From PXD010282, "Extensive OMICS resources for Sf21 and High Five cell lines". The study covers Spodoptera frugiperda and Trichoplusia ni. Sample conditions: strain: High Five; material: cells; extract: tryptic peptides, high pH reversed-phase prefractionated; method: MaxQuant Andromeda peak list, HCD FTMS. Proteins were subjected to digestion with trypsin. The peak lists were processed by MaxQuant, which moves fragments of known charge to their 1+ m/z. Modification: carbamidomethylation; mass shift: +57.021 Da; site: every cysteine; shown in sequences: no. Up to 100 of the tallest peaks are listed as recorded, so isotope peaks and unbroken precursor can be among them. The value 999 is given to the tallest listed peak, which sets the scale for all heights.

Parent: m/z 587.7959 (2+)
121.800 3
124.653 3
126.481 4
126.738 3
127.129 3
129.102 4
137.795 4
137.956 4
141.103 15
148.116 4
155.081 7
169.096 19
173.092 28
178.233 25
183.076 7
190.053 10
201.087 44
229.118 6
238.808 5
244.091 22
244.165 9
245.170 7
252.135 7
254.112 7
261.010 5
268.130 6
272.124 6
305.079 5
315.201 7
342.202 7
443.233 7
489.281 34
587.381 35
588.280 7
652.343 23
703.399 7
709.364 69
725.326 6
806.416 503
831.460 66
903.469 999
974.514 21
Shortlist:
1. EAAPPGYSVAGR	confident
Formula: C51H79N15O17 | Calculated monoisotopic mass: 1173.5778 Da | Matched intensity: 87% | Observed mass: 1173.577 Da
Interpreted peaks: y5+ 489.281; y6+ 652.343; y7+ 709.364; y8+ 806.416; y9+ 903.469; y10+ 974.514; b2+ 201.087; b3+ 272.124; y9-H2O++ 443.233; b2-H2O+ 183.076; b3-H2O+ 254.112; a2+ 173.092; internal AP-CO 141.103; internal PG 155.081; internal AP 169.096; internal PPG 252.135